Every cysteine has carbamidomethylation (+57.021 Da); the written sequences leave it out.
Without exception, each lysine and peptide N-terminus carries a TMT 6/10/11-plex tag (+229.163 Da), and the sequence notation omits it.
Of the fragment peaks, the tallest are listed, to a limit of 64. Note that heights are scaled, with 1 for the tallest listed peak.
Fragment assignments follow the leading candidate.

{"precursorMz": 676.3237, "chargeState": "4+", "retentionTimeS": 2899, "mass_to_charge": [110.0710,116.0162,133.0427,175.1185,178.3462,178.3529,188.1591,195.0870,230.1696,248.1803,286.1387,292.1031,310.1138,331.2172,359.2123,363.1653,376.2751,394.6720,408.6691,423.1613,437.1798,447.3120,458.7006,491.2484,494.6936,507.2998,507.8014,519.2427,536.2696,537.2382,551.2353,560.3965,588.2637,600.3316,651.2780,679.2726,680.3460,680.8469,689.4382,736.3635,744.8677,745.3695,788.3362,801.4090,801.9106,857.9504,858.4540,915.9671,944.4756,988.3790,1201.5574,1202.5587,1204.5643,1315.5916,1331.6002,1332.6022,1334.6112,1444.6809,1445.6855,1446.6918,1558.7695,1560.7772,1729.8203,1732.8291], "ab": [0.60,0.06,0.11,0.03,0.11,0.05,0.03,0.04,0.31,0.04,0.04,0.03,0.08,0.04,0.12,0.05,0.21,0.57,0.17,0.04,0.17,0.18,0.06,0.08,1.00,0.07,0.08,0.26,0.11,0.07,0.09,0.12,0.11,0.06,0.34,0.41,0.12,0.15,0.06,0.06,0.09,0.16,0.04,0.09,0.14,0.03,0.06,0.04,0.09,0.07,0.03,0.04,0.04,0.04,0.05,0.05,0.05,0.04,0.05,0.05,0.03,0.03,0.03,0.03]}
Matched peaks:
m/z 376.2751: y1 +K
m/z 447.3120: y2 +A
m/z 560.3965: y3 +L
m/z 689.4382: y4 +E
m/z 507.2998: y7(2+) +D(-h2o)RA
m/z 600.3316: y9(2+) +AD
m/z 680.3460: y10(2+) +C
m/z 744.8677: y11(2+) +E
m/z 801.4090: y12(2+) +L
m/z 857.9504: y13(2+) +L
m/z 359.2123: b1 +E
m/z 519.2427: b2 +C
m/z 679.2726: b3 +C
m/z 408.6691: b4(2+) +H
m/z 437.1798: b5(2+) +G
m/z 988.3790: b6 +D
m/z 494.6936: b6(2+)
m/z 551.2353: b7(2+) +L
m/z 331.2172: a1
m/z 491.2484: a2
m/z 651.2780: a3
m/z 195.0870: internal HG
m/z 286.1387: internal GDL
m/z 310.1138: internal HGD
m/z 110.0710: Imm-H
m/z 133.0427: Imm-C(cam)
m/z 230.1696: cleaved tag
m/z 507.8014: y7(2+) iso1
m/z 680.8469: y10(2+) iso1
m/z 745.3695: y11(2+) iso1
m/z 801.9106: y12(2+) iso1
m/z 858.4540: y13(2+) iso1
Proposed peptide: ECCHGDLLECADD(-h2o)RAELAK, probability 80%; alternatively ECCHGDLLECAD(-h2o)DRAELAK, probability 5%
Same sequence; the site is what is uncertain.
From protein: Albumin (Alb, P07724); Taxon: Mus musculus; Observed mass: 2701.266 Da

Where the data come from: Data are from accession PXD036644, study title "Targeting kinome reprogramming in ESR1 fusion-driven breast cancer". The study covers Homo sapiens and Mus musculus. Sample details: material: patient-derived xenograft tumor; clinical group: ER-positive breast cancer; fraction: 05. Cleavage enzyme: trypsin. Fragmentation: HCD; instrument: LTQ Orbitrap.